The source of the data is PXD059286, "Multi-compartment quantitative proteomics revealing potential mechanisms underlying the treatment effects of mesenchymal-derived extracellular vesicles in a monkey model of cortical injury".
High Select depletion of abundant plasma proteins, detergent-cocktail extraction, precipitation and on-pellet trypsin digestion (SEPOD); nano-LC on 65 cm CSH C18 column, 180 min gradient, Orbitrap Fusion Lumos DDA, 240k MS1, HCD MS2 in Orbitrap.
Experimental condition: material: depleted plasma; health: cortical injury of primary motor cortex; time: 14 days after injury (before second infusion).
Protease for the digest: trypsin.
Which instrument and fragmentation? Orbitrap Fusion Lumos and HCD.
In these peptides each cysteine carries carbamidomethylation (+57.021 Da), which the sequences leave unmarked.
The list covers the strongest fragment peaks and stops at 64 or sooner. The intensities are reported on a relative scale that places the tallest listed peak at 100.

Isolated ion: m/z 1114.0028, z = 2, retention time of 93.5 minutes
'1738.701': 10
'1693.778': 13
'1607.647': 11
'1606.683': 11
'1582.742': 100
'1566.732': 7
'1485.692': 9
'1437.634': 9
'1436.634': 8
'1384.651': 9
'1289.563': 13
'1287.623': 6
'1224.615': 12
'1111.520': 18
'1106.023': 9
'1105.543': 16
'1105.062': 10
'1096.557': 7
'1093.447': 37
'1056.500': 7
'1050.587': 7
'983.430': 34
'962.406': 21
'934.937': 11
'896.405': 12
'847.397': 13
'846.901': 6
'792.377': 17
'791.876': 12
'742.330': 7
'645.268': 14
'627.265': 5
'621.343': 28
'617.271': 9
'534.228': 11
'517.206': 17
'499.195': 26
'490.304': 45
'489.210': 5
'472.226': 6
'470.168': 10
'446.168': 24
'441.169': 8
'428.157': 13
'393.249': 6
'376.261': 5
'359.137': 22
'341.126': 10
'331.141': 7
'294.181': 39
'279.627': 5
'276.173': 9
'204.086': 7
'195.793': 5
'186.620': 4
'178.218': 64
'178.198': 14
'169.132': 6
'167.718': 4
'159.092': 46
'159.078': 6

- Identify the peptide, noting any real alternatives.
  N(deam)GWSAQPTCIKSCDMPVFK
P(correct): 99%

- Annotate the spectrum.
  159.078  internal SA
159.092  Imm-W
276.173  y2-18
294.181  y2
331.141  a3
341.126  b3-18
359.137  b3
393.249  y3
428.157  b4-18
446.168  b4
472.226  internal PTCI
489.210  a5
490.304  y4
499.195  b5-18
517.206  b5
617.271  a6
621.343  y5
645.268  b6
791.876  y13(2+)
792.377  y13(2+) M+1
846.901  y14-18(2+)
847.397  y14-17(2+)
896.405  y7
934.937  y16(2+)
983.430  y8
1056.500  y18(2+)
1111.520  y9
1224.615  y10
1384.651  y11
1485.692  y12
1582.742  y13
1606.683  b14
1693.778  y14-17

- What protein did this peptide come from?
  Complement factor H (CFH, H9H3P6), residues 497 to 515 (not unique: other genes encoding it, 1).

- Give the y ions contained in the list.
  y2, y3, y4, y5, y7, y8, y9, y10, y11, y12, y13, y16 and y18.

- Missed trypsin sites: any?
  No cut occurred after K11, so the count is 1.